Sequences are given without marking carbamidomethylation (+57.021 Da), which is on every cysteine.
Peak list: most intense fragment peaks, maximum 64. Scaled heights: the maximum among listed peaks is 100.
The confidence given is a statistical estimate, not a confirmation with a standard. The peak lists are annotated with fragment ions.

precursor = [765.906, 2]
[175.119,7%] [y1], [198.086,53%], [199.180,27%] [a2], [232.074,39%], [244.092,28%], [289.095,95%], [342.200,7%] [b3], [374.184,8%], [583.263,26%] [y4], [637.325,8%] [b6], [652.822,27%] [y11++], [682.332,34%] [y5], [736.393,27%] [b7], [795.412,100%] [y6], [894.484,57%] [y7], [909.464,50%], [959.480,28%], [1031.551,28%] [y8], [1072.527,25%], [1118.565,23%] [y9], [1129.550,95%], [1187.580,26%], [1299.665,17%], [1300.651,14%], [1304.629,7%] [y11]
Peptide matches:
#1 LLDASHVIVFCTR, moderate, 75%
#2 ILDASHVIVFCTR, very weak, 25%
Observed mass: 1529.797 Da

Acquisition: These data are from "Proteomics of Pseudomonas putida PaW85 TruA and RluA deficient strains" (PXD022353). In terms of species, the sample is from Pseudomonas putida KT2440. Conditions of this sample: strain: PaW85 (KT2440 isogenic); material: whole cells; genotype: rluA deletion; medium: M9 glucose + casamino acids; time: mid-log phase. Protein cleavage by trypsin. Instrument of acquisition: LTQ Orbitrap XL.